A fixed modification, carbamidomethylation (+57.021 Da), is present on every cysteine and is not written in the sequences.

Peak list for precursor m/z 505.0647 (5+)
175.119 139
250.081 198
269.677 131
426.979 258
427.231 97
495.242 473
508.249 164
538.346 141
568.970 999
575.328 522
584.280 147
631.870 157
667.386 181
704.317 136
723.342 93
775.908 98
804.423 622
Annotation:
175.119,y1
538.346,y4
269.677,y4++
575.328,y10++
631.870,y11++
667.386,y12++
775.908,y14++
804.423,y15++
568.970,y16+++
704.317,b7
Possible identities: {"FGEAEVALPGGCAIGSRPVDLHIR": "high"}
Elemental formula: C110H177N33O33S; Calculated mass: 2520.2907 Da; Error: -1.4 ppm; Share of listed intensity explained: 69%; Cleavages seen: 9 of 23; From protein: UDP-N-acetylglucosamine 1-carboxyvinyltransferase (murA, Q88P88); Organism: Pseudomonas putida; Order not fixed by the main ion series: F1-A7, G11-C12, G15-D20, L21-I23

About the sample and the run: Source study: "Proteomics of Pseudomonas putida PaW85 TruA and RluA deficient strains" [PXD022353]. The sample derives from Pseudomonas putida KT2440. Digested with trypsin. Note that the instrument was LTQ Orbitrap XL.